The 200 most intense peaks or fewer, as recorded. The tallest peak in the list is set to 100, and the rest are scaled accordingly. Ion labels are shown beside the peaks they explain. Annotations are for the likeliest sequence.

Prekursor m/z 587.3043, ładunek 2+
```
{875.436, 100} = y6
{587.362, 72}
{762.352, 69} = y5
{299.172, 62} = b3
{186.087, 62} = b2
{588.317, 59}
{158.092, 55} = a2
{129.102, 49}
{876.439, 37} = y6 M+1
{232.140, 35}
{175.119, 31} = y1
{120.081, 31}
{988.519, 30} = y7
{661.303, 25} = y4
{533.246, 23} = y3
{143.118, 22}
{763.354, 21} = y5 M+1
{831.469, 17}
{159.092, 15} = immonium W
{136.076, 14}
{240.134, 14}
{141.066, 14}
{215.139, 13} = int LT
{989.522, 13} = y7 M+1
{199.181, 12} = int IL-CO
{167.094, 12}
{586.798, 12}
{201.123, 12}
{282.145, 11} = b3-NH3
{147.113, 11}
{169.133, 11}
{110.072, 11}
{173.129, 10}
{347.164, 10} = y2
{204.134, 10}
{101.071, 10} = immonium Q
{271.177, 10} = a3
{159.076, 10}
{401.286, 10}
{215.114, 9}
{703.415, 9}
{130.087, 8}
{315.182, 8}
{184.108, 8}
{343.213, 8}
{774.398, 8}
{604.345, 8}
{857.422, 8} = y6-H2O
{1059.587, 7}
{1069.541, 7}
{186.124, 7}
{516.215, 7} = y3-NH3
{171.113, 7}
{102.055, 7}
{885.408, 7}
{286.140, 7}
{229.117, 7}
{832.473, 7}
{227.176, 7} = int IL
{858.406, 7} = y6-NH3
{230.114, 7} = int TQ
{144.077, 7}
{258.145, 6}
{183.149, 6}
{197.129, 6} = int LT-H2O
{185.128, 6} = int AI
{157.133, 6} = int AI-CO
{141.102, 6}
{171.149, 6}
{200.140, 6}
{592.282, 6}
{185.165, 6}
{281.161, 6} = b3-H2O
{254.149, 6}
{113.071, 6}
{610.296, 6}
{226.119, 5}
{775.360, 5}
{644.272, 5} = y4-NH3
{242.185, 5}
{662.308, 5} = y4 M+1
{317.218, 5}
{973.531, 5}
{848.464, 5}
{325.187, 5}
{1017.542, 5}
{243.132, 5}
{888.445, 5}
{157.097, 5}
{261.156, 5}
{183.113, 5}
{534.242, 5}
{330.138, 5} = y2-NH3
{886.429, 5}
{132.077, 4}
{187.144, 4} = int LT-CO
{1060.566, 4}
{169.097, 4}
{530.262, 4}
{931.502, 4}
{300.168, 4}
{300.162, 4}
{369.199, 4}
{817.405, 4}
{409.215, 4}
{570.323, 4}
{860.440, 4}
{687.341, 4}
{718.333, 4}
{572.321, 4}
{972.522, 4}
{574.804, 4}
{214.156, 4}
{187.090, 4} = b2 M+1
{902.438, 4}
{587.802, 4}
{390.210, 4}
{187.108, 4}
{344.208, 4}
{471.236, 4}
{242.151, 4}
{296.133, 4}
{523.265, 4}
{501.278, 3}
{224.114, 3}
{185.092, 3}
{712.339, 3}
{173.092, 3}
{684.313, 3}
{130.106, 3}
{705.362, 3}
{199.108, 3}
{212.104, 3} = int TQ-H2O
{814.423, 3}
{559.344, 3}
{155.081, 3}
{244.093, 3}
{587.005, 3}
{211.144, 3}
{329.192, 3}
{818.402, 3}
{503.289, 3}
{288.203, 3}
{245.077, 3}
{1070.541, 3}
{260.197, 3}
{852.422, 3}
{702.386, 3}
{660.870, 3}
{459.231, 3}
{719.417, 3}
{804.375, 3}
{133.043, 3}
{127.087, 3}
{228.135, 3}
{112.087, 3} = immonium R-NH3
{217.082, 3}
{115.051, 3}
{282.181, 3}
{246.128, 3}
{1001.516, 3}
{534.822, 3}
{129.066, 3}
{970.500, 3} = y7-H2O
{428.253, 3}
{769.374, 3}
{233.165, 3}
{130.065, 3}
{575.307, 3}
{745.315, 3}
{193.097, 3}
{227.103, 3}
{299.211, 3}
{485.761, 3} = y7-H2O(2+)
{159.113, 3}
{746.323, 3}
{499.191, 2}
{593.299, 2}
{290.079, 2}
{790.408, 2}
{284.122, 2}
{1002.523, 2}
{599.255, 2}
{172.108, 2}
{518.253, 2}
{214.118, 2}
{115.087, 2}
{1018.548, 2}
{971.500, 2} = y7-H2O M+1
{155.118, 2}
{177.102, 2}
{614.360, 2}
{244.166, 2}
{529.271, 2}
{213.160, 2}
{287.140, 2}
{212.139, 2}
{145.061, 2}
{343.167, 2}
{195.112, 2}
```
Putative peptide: NAILTQWD(cam)R (fair)
Observed mass: 1172.594 Da

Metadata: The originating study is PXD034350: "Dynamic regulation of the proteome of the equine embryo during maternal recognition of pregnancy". Organism of origin: Equus caballus. Sample conditions: material: embryo (conceptus). Proteins were subjected to digestion with trypsin. The fragmentation method was HCD, and the measurements were made on Q Exactive HF.